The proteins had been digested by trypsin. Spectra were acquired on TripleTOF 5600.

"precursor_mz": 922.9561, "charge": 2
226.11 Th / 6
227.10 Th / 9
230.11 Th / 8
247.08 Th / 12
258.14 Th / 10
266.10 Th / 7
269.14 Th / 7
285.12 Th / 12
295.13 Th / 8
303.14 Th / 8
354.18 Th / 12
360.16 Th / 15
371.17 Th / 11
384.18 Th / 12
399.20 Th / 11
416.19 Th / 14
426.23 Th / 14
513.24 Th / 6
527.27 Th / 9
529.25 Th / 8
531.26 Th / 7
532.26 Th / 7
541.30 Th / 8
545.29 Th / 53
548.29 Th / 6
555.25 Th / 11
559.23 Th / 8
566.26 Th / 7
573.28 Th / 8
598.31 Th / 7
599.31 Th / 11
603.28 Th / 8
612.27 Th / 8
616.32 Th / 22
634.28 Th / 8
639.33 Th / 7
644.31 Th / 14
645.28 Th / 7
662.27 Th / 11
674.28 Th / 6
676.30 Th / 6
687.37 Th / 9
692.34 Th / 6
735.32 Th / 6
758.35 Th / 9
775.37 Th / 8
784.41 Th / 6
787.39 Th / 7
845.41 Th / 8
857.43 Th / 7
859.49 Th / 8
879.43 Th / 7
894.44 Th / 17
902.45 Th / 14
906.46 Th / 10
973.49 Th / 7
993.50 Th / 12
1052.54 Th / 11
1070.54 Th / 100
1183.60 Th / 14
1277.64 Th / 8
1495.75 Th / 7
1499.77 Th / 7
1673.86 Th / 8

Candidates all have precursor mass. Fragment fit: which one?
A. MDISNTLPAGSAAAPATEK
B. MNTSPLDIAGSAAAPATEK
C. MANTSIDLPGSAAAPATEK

Option A, MDISNTLPAGSAAAPATEK. How many b and y ions does each candidate match? 11 for A, 7 for B and 5 for C.

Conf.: 0.99
Peak assignments: 1070.54 y12; 545.29 y5; 616.32 y6; 360.16 b3; 426.23 int. NTLP; 902.45 y10; 1183.60 y13; 247.08 b2; 662.27 b6; 1052.54 y12-H2O; 599.31 y6-NH3; 758.35 b7-NH3; 687.37 y7; 527.27 y12-NH3^2; 634.28 a6; 775.37 b7; 230.11 int. SAA; 598.31 y6-H2O; 857.43 y18^2; 973.49 y11